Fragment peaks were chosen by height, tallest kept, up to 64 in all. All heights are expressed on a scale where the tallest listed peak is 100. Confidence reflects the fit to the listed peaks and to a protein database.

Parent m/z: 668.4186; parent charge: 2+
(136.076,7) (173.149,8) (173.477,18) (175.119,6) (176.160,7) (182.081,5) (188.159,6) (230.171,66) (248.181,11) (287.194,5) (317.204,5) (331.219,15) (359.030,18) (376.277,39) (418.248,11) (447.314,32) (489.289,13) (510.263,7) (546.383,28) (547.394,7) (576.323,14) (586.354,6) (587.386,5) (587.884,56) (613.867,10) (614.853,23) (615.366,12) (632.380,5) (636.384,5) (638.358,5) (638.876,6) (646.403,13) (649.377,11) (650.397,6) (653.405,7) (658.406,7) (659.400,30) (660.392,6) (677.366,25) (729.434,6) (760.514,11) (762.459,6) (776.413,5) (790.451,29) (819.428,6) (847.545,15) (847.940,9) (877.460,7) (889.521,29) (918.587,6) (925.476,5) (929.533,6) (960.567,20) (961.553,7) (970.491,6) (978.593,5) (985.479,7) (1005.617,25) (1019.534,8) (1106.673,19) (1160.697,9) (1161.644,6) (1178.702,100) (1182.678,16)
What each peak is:
m/z 376.277: y(1)
m/z 447.314: y(2)
m/z 546.383: y(3)
m/z 760.514: y(5)
m/z 847.545: y(6)
m/z 918.587: y(7)
m/z 1005.617: y(8)
m/z 331.219: b(1)
m/z 418.248: b(2)
m/z 489.289: b(3)
m/z 576.323: b(4)
m/z 677.366: b(5)
m/z 790.451: b(6)
m/z 889.521: b(7)
m/z 960.567: b(8)
m/z 649.377: a(5)
m/z 762.459: a(6)
m/z 230.171: intact tag
Ranking:
1. [TMT6plex]-TSASTIVAK[TMT6plex] (confidence 0.99)
Modifications: a TMT 6/10/11-plex tag on the N-terminus and a TMT 6/10/11-plex tag on K9 | Elemental formula: C53[13C]8H108N12[15N]2O18 | Theoretical neutral mass: 1334.8175 Da | Mass error: +3.8 ppm | Matched intensity: 42% | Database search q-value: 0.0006 | Protein match: Uncharacterized protein (CHLRE_18g750047v5, A0A2K3CNK7) | Taxon: Chlamydomonas reinhardtii

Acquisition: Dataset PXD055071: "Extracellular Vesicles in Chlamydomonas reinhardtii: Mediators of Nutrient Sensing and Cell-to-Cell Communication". Sample origin: Chlamydomonas reinhardtii. The sample: material: extracellular vesicles from culture medium. The digesting enzyme was trypsin. Instrument: Orbitrap Fusion; fragmentation: HCD.